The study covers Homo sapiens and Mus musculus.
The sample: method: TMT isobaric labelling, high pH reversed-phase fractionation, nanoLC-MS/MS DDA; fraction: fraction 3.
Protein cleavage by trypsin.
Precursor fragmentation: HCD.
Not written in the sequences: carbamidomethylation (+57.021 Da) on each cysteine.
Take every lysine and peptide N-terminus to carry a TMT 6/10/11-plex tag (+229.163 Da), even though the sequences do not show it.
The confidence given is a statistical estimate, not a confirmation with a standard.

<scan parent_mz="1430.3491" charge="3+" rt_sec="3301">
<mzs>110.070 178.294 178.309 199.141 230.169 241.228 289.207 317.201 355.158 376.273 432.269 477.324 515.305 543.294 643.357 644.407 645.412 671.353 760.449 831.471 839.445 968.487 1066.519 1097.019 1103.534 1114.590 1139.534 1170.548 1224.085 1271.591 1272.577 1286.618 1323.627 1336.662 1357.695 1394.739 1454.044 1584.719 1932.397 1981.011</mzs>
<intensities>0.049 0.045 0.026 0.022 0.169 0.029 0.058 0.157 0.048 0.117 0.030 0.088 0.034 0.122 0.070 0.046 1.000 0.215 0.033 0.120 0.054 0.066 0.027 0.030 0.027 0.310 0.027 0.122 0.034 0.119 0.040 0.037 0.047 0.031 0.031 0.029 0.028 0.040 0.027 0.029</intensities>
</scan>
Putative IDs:
#1 SPEQPAESDTPSELELSGHGPAAEASGAAGDPADADPATK, 90%
Mods: only the fixed ones | Precursor error: -1.0 ppm | Matched intensity: 87% | Backbone bonds with an ion: 19 of 39 | Protein match: A-kinase anchor protein 12 (Akap12, Q9WTQ5) | Species: Mus musculus | Stretches of unproven order: P2-E3, P5-A6, S8-D9, P11-E13, L14-G18, H19-G20, P21-E24, A25-A28, G30-D31, P32-D34, P37-A38
Assigned peaks: 376.273 is y1, 477.324 is y2, 645.412 is y4, 760.449 is y5, 831.471 is y6, 1114.590 is y9, 1286.618 is y11, 1357.695 is y12, 1103.534 is y22++, 317.201 is b1, 543.294 is b3, 671.353 is b4, 839.445 is b6, 968.487 is b7, 1170.548 is b9, 1271.591 is b10, 1584.719 is b13, 1139.534 is b20++, 1323.627 is b24++, 289.207 is a1, 515.305 is a3, 643.357 is a4, 355.158 is int PEQ, 110.070 is H immonium, 230.169 is cleaved tag